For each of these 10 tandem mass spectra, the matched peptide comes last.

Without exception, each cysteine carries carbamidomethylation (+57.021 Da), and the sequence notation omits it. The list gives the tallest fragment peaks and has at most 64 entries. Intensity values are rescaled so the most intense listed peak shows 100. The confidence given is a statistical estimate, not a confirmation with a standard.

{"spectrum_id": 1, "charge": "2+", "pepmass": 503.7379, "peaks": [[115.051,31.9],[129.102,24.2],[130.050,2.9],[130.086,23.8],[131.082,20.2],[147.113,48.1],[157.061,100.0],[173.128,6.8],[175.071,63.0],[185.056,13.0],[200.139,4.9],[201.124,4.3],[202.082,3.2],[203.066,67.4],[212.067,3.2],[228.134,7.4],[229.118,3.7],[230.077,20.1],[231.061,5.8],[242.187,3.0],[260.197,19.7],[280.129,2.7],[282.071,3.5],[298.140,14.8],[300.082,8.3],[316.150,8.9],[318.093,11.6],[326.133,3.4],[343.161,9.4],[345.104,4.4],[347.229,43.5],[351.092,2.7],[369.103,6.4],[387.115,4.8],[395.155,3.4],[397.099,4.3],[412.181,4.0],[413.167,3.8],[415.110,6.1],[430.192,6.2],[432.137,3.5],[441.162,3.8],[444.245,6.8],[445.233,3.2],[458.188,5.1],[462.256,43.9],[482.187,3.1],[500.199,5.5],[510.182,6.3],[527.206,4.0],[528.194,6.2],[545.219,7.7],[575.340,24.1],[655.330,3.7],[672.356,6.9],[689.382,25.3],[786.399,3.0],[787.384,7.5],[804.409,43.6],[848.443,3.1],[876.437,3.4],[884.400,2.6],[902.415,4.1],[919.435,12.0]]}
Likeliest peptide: SDDNLDSLK
Certainty: very strong, 99%
Neutral mass: 1005.461 Da
Annotation: 203.066 -> b2, 175.071 -> a2, 147.113 -> y1, 462.256 -> y4, 804.409 -> y7, 347.229 -> y3, 689.382 -> y6, 129.102 -> y1-H2O, 575.340 -> y5, 130.086 -> y1-NH3, 230.077 -> DN internal, 260.197 -> y2, 298.140 -> LDS-H2O internal, 185.056 -> b2-H2O, 919.435 -> y8, 318.093 -> b3, 343.161 -> DNL internal, 316.150 -> LDS internal, 300.082 -> b3-H2O, 545.219 -> b5, 787.384 -> y7-NH3, 228.134 -> NL internal, 672.356 -> y6-NH3, 173.128 -> SL-CO internal, 444.245 -> y4-H2O, 528.194 -> b5-NH3, 430.192 -> NLDS internal, 415.110 -> b4-NH3, 231.061 -> DD internal, 458.188 -> DDNL internal, 200.139 -> NL-CO internal, 345.104 -> DDN internal, 201.124 -> SL internal, 902.415 -> y8-NH3, 527.206 -> b5-H2O, 229.118 -> LD internal, 432.137 -> b4, 445.233 -> y4-NH3, 202.082 -> DN-CO internal, 242.187 -> y2-H2O, 786.399 -> y7-H2O

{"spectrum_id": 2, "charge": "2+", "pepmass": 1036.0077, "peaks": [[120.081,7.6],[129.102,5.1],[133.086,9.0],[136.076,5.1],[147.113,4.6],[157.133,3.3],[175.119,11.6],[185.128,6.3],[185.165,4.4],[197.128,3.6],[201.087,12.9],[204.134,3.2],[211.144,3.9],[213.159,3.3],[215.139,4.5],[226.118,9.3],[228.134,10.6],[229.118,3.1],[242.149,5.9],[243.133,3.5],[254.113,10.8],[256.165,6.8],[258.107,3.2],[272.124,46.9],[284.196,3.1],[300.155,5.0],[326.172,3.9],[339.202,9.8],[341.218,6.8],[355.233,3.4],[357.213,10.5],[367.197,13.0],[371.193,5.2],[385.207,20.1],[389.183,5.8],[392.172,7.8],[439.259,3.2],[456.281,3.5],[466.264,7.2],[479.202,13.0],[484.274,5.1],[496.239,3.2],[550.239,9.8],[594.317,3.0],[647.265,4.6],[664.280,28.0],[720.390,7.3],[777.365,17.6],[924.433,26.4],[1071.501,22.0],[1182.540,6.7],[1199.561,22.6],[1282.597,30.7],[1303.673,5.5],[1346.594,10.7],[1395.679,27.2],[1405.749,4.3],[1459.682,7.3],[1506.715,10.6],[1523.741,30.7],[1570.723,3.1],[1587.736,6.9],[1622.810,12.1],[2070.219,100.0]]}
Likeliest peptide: EAALVQLM(ox)QFFINASGCR
Certainty: very strong, 99%
Neutral mass: 2070.001 Da
Annotation: 272.124 -> b3, 1282.597 -> y11-CH4SO, 1523.741 -> y13-CH4SO, 664.280 -> y6, 1395.679 -> y12-CH4SO, 924.433 -> y8, 1199.561 -> y10, 1071.501 -> y9, 385.207 -> b4, 777.365 -> y7, 367.197 -> b4-H2O, 479.202 -> y4, 201.087 -> b2, 1622.810 -> y14-CH4SO, 175.119 -> y1, 254.113 -> b3-H2O, 1346.594 -> y11, 228.134 -> VQ internal, 357.213 -> a4, 550.239 -> y5, 392.172 -> y3, 120.081 -> F immonium, 1459.682 -> y12, 466.264 -> b5-H2O, 1587.736 -> y13, 256.165 -> AAL internal, 341.218 -> LVQ internal, 1182.540 -> y10-NH3, 185.128 -> AL internal, 242.149 -> QL internal, 389.183 -> QLM(ox) internal, 484.274 -> b5, 185.165 -> LV-CO internal, 456.281 -> a5, 355.233 -> AALV internal, 213.159 -> LV internal, 157.133 -> AL-CO internal, 284.196 -> ALV internal, 1570.723 -> y13-NH3

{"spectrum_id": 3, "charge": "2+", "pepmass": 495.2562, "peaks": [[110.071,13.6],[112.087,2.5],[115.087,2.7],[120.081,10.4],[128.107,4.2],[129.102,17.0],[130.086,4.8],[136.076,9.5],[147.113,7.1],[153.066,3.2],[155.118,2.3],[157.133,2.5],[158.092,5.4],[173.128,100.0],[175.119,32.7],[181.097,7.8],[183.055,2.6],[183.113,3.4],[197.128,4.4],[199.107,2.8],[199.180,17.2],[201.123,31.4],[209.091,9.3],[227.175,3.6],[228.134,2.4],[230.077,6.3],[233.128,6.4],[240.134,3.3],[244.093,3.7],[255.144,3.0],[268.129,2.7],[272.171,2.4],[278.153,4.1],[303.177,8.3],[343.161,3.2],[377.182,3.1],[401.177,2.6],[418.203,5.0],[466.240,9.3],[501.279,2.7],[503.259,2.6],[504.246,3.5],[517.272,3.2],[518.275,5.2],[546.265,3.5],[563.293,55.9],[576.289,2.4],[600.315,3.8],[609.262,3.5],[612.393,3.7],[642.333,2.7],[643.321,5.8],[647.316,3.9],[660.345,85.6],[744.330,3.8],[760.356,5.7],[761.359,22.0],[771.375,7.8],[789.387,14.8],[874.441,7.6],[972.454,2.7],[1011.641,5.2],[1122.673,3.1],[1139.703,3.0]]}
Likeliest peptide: TVEPPYGAR
Certainty: very strong, 99%
Neutral mass: 988.498 Da
Annotation: 173.128 -> a2, 660.345 -> y6, 563.293 -> y5, 175.119 -> y1, 201.123 -> b2, 789.387 -> y7, 136.076 -> Y immonium, 466.240 -> y4, 303.177 -> y3, 771.375 -> y7-H2O, 643.321 -> y6-NH3, 158.092 -> y1-NH3, 546.265 -> y5-NH3, 183.113 -> b2-H2O, 112.087 -> R-NH3 immonium

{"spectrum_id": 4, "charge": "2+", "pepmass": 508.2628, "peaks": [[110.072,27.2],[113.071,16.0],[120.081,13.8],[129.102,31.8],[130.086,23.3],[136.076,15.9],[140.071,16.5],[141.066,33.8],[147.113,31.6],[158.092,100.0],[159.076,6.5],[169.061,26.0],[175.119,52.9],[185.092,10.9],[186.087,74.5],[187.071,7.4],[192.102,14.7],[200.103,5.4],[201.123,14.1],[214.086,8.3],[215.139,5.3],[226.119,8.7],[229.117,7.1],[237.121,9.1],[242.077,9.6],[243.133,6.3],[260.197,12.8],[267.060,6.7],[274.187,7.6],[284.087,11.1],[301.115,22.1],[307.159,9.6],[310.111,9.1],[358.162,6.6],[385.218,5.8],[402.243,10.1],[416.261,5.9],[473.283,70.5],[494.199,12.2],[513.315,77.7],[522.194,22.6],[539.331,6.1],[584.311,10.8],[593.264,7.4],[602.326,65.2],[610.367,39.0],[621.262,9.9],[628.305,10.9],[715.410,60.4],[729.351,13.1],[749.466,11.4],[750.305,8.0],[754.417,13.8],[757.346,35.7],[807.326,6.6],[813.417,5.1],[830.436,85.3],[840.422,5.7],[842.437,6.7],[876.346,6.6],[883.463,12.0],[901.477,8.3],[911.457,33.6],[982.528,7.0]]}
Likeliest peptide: NADLEAQVR
Certainty: very strong, 99%
Neutral mass: 1014.511 Da
Annotation: 158.092 -> a2, 830.436 -> y7, 186.087 -> b2, 473.283 -> y4, 602.326 -> y5, 715.410 -> y6, 175.119 -> y1, 169.061 -> b2-NH3, 301.115 -> b3, 201.123 -> DL-CO internal, 883.463 -> y8-H2O, 284.087 -> b3-NH3, 584.311 -> y5-H2O, 402.243 -> y3, 901.477 -> y8, 274.187 -> y2, 187.071 -> AD internal, 229.117 -> DL internal, 358.162 -> DLE internal, 159.076 -> AD-CO internal, 243.133 -> LE internal, 385.218 -> y3-NH3, 200.103 -> AQ internal, 215.139 -> LE-CO internal, 813.417 -> y7-NH3

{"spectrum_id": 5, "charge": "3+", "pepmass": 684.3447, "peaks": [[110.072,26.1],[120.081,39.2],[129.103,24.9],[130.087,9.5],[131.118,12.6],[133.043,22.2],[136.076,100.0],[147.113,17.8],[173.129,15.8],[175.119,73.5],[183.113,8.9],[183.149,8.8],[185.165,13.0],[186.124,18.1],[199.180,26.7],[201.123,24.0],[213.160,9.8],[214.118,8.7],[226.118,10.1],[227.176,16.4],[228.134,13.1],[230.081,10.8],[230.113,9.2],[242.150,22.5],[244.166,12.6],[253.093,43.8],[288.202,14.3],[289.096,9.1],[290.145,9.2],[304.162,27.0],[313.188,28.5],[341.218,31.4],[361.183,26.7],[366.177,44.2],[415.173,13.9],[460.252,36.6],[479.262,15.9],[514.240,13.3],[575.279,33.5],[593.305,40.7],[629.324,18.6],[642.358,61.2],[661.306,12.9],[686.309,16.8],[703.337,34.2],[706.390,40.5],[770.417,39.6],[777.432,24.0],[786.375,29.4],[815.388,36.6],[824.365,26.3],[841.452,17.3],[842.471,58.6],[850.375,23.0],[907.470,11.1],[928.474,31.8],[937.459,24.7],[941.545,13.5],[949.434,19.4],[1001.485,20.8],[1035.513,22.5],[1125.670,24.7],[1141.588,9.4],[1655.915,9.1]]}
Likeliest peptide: NYHVFYLLCAGAPQELR
Certainty: very strong, 99%
Neutral mass: 2050.012 Da
Annotation: 136.076 -> Y immonium, 175.119 -> y1, 642.358 -> y5, 770.417 -> y7, 120.081 -> F immonium, 824.365 -> b6, 110.072 -> H immonium, 937.459 -> b7, 133.043 -> C(cam) immonium, 1001.485 -> y9, 841.452 -> y8, 288.202 -> y2, 415.173 -> b3, 514.240 -> b4, 661.306 -> b5, 226.118 -> GAP internal, 289.096 -> CAG internal

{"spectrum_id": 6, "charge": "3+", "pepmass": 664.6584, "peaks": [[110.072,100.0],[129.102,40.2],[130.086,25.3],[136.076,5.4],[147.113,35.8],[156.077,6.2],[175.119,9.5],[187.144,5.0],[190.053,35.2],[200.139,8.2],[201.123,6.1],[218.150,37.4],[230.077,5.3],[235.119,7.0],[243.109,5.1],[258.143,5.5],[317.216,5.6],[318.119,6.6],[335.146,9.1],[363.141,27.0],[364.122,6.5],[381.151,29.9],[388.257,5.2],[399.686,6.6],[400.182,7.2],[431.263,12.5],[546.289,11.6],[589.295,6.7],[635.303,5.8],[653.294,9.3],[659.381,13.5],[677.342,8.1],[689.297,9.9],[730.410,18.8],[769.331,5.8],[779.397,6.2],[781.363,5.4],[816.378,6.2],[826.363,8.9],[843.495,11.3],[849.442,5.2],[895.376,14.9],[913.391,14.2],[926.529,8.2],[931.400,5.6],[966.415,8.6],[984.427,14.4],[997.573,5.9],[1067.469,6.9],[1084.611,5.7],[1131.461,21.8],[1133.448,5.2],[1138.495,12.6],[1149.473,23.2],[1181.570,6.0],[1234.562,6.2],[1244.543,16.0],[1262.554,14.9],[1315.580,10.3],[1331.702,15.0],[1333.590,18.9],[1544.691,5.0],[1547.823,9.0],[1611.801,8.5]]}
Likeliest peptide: ENHPTQHSAM(ox)LAIDNVAK
Certainty: very strong, 99%
Neutral mass: 1990.953 Da
Annotation: 110.072 -> H immonium, 129.102 -> y1-H2O, 218.150 -> y2, 147.113 -> y1, 381.151 -> b3, 363.141 -> b3-H2O, 130.086 -> y1-NH3, 1149.473 -> b10, 1131.461 -> b10-H2O, 1333.590 -> b12, 730.410 -> y7, 1244.543 -> b11-H2O, 1262.554 -> b11, 984.427 -> b9-H2O, 913.391 -> b8-H2O, 659.381 -> y6, 431.263 -> y4, 546.289 -> y5, 843.495 -> y8, 1315.580 -> b12-H2O, 689.297 -> b6-H2O, 1547.823 -> y15-CH4SO, 826.363 -> b7-H2O, 1611.801 -> y15, 200.139 -> y2-H2O, 926.529 -> y9-CH4SO, 400.182 -> DNVA internal, 235.119 -> HP internal, 364.122 -> b3-NH3, 1234.562 -> a11, 201.123 -> y2-NH3, 997.573 -> y10-CH4SO, 317.216 -> y3, 931.400 -> b8, 781.363 -> b14(2+), 230.077 -> DN internal, 1544.691 -> b14-NH3

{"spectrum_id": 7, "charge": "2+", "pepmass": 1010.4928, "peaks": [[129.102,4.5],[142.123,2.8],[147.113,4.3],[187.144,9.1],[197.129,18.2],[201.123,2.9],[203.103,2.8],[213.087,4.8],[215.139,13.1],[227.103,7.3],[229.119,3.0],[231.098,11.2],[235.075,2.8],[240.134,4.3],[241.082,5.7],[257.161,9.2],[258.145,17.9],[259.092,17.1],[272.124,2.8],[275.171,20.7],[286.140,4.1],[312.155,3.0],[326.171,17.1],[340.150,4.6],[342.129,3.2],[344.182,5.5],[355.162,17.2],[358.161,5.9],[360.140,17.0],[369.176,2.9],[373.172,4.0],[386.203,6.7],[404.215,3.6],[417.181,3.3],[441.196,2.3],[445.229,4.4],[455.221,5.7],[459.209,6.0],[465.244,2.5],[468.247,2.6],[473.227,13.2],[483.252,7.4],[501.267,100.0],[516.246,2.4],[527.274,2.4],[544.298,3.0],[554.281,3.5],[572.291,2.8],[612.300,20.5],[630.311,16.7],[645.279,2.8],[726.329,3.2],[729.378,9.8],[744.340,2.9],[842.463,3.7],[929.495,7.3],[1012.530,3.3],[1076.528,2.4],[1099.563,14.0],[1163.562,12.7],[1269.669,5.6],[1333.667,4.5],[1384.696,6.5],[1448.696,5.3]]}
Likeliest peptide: LTEEVDGISM(ox)SLVEPEQK
Certainty: very strong, 99%
Neutral mass: 2018.971 Da
Annotation: 501.267 -> y4, 275.171 -> y2, 612.300 -> y5-H2O, 197.129 -> b2-H2O, 258.145 -> y2-NH3, 355.162 -> PEQ internal, 326.171 -> b3-H2O, 259.092 -> EE internal, 360.140 -> TEE internal, 630.311 -> y5, 1099.563 -> y10-CH4SO, 473.227 -> b4, 215.139 -> b2, 1163.562 -> y10, 231.098 -> TE internal, 729.378 -> y6, 257.161 -> y2-H2O, 187.144 -> a2, 483.252 -> y4-H2O, 227.103 -> EP internal, 929.495 -> y8, 386.203 -> y3-H2O, 1384.696 -> y13-CH4SO, 459.209 -> TEEV internal, 358.161 -> EEV internal, 241.082 -> EE-H2O internal, 1269.669 -> y12-CH4SO, 344.182 -> b3, 1448.696 -> y13, 213.087 -> TE-H2O internal, 340.150 -> EEV-H2O internal, 129.102 -> y1-H2O, 1333.667 -> y12, 445.229 -> a4, 147.113 -> y1, 286.140 -> DGI internal, 373.172 -> DGIS internal, 842.463 -> y7, 404.215 -> y3, 554.281 -> b5-H2O, 1012.530 -> y9-CH4SO, 342.129 -> TEE-H2O internal, 726.329 -> b7-H2O, 544.298 -> a5, 229.119 -> EV internal, 744.340 -> b7, 201.123 -> IS internal, 272.124 -> VDG internal, 572.291 -> b5, 203.103 -> TE-CO internal, 235.075 -> SM(ox) internal, 1076.528 -> y9

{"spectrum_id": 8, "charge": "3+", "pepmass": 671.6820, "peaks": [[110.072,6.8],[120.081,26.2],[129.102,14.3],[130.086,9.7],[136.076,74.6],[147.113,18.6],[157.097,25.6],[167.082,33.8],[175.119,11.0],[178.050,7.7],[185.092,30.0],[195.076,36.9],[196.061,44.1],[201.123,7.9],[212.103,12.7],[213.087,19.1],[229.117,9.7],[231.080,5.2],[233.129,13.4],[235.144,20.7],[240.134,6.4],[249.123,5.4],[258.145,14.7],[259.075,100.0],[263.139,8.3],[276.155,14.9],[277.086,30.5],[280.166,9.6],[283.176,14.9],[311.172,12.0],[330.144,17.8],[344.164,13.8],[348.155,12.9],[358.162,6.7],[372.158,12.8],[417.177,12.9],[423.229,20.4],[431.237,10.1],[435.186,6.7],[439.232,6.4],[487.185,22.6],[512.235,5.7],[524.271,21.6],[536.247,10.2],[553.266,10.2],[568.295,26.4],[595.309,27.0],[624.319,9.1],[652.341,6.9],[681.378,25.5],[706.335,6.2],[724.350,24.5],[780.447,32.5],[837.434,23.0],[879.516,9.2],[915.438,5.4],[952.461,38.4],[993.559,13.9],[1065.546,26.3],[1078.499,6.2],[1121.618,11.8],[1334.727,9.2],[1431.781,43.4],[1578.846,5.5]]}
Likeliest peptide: SPYSFPGGVQNVVLHNAAR
Certainty: very strong, 99%
Neutral mass: 2012.024 Da
Annotation: 136.076 -> Y immonium, 1431.781 -> y14, 167.082 -> b2-H2O, 780.447 -> y7, 185.092 -> b2, 568.295 -> y5, 120.081 -> F immonium, 157.097 -> a2, 681.378 -> y6, 330.144 -> b3-H2O, 993.559 -> y9, 417.177 -> b4-H2O, 348.155 -> b3, 212.103 -> PGG internal, 311.172 -> PGGV internal, 1121.618 -> y10, 175.119 -> y1, 431.237 -> y4, 1334.727 -> y13, 879.516 -> y8, 110.072 -> H immonium, 435.186 -> b4, 439.232 -> PGGVQ internal, 1578.846 -> y15

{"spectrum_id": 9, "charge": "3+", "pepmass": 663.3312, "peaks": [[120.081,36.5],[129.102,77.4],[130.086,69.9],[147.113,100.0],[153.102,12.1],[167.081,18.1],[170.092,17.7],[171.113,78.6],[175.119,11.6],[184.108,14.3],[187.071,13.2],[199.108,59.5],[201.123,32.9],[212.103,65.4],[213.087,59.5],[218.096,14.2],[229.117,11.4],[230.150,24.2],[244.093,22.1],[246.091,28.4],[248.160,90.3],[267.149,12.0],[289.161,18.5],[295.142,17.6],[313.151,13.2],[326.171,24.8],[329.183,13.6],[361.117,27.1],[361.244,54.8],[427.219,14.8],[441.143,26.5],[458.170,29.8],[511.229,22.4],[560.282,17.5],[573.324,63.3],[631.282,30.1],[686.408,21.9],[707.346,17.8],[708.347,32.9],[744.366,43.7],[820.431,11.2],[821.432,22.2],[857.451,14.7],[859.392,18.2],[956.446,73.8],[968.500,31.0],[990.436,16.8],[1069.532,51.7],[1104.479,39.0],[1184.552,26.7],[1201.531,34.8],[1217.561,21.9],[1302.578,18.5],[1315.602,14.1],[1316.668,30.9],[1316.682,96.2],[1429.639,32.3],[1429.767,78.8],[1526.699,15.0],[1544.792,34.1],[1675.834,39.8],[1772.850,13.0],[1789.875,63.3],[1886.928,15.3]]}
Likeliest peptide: TPNMDIPFRDDIPDLTK
Certainty: very strong, 99%
Neutral mass: 1986.972 Da
Annotation: 147.113 -> y1, 1316.682 -> y11, 248.160 -> y2, 1429.767 -> y12, 171.113 -> a2, 129.102 -> y1-H2O, 130.086 -> y1-NH3, 212.103 -> PN internal, 1789.875 -> y15, 573.324 -> y5, 199.108 -> b2, 213.087 -> PD internal, 361.244 -> y3, 744.366 -> PFRDDI internal, 1675.834 -> y14, 120.081 -> F immonium, 1544.792 -> y13, 201.123 -> DI-CO internal, 631.282 -> PFRDD internal, 458.170 -> PNMD internal, 246.091 -> NM internal, 361.117 -> NMD internal, 326.171 -> DIP internal, 230.150 -> y2-H2O, 686.408 -> y6, 1302.578 -> b11, 295.142 -> b3-H2O, 1886.928 -> y16, 427.219 -> PDLT internal, 184.108 -> PN-CO internal, 218.096 -> NM-CO internal, 313.151 -> b3, 1772.850 -> y15-NH3, 229.117 -> DI internal

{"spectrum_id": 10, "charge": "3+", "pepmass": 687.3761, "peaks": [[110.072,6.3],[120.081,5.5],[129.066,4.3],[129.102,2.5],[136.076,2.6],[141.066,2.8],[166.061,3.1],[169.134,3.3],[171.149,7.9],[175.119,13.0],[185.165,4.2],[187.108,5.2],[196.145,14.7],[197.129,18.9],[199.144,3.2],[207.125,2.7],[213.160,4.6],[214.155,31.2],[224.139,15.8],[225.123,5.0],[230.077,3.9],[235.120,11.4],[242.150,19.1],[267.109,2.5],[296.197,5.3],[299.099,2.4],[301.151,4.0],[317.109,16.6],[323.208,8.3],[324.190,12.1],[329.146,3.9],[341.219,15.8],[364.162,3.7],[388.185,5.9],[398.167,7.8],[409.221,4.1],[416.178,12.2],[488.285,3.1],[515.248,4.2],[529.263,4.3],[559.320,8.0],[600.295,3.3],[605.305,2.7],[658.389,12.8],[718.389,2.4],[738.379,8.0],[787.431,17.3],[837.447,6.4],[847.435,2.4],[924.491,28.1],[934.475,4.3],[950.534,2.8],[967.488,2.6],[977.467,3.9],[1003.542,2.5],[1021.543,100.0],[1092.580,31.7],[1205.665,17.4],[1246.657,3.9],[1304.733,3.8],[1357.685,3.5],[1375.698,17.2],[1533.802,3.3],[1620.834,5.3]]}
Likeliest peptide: QLVVSGGDVLAPHEVAALER
Certainty: very strong, 99%
Neutral mass: 2059.106 Da
Annotation: 1021.543 -> y9, 1092.580 -> y10, 214.155 -> a2, 924.491 -> y8, 242.150 -> b2, 1205.665 -> y11, 787.431 -> y7, 317.109 -> SGGD internal, 341.219 -> b3, 224.139 -> b2-H2O, 175.119 -> y1, 658.389 -> y6, 324.190 -> b3-NH3, 235.120 -> PH internal, 323.208 -> b3-H2O, 738.379 -> b8-H2O, 559.320 -> y5, 171.149 -> VV-CO internal, 837.447 -> b9-H2O, 110.072 -> H immonium, 1620.834 -> y16, 187.108 -> VS internal, 225.123 -> b2-NH3, 213.160 -> LV internal, 185.165 -> LV-CO internal, 301.151 -> VSGG internal, 230.077 -> GGD internal, 329.146 -> GGDV internal, 1304.733 -> y12, 364.162 -> PHE internal, 1533.802 -> y15, 199.144 -> VV internal, 488.285 -> y4, 950.534 -> b10-H2O, 207.125 -> PH-CO internal, 605.305 -> PHEVAA internal, 267.109 -> HE internal, 1003.542 -> y9-H2O

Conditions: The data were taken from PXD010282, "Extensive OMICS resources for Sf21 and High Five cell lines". Organisms in this study: Spodoptera frugiperda and Trichoplusia ni. Peptides were produced with trypsin as the protease. Where isotope peaks gave a fragment's charge, it was converted to its singly charged m/z.